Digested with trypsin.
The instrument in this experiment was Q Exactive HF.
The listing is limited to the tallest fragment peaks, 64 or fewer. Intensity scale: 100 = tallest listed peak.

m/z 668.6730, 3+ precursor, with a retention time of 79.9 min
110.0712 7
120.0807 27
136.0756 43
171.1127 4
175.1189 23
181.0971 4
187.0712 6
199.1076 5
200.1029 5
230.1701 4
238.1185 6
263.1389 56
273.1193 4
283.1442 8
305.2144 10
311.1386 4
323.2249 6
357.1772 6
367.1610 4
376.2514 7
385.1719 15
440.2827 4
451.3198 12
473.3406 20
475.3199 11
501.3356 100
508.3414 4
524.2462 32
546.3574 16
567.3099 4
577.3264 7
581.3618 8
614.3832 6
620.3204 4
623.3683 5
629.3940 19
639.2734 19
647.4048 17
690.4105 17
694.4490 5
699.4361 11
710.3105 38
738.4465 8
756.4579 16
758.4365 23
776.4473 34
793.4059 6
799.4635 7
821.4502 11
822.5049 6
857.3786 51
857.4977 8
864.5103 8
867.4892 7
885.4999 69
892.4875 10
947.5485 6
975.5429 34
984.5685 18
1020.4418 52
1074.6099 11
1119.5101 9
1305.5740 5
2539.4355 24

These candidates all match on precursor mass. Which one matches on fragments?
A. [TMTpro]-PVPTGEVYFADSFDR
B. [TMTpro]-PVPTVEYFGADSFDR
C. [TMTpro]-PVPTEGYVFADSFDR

A. Matches among the b and y ions: 13 for A, 7 for B and 10 for C.

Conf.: 0.99
Annotated peaks:
- b2, 501.34
- b6, 885.50
- internal-VY, 263.14
- y8, 1020.44
- y7, 857.38
- imm Y, 136.08
- y6, 710.31
- y4, 524.25
- imm F, 120.08
- y1, 175.12
- a2, 473.34
- y5, 639.27
- b7, 984.57
- b5, 756.46
- internal-PTGE, 385.17
- b4, 699.44
- cleaved tag, 305.21
- y9, 1119.51
- b5-H2O, 738.45
- b6-H2O, 867.49
- internal-GE, 187.07
- y11, 1305.57
- internal-PT, 199.11
- internal-PT-CO, 171.11
- y2-NH3, 273.12
- y5-H2O^2, 311.14
- internal-PT-H2O, 181.10